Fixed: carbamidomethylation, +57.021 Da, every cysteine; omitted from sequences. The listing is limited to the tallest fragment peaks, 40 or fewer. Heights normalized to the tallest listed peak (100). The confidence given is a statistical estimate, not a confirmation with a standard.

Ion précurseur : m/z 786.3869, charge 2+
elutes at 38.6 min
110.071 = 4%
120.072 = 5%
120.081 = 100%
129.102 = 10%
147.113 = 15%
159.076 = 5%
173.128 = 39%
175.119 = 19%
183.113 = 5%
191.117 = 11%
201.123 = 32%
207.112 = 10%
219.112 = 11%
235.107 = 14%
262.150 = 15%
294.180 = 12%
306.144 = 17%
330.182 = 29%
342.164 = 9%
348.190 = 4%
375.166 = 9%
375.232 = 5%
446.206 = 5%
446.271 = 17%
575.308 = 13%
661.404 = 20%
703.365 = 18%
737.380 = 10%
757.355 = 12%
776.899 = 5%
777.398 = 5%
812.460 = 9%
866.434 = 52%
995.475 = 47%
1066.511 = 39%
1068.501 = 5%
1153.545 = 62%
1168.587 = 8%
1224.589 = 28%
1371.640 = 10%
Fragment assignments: 120.081 immonium F; 1153.545 y10; 866.434 y7; 995.475 y8; 1066.511 y9; 173.128 a2; 201.123 b2; 330.182 b3-H2O; 1224.589 y11; 175.119 y1; 703.365 y6; 446.271 y4; 306.144 SFA internal; 262.150 y2; 235.107 SF internal; 575.308 y5; 191.117 FA-CO internal; 219.112 FA internal; 1371.640 y12; 207.112 SF-CO internal; 375.232 y3; 183.113 b2-H2O; 159.076 AS internal; 348.190 b3
Possible peptides:
  LSFASAEYQEALSR [0.99]
Modified residues: none; Chemical formula: C69H106N18O24; Error: -2.2 ppm; Explained intensity: 81%; Bonds covered: 12 of 13; From protein: N-acetylgalactosamine-6-sulfatase (GALNS, P34059); Location: 454-467

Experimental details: The origin of the sample is Homo sapiens. The sample: run type: fraction series; strain: HCCLM3; material: cells; health: hepatocellular carcinoma; method: Q Exactive, data-dependent LC-MS/MS. Fragmented by HCD.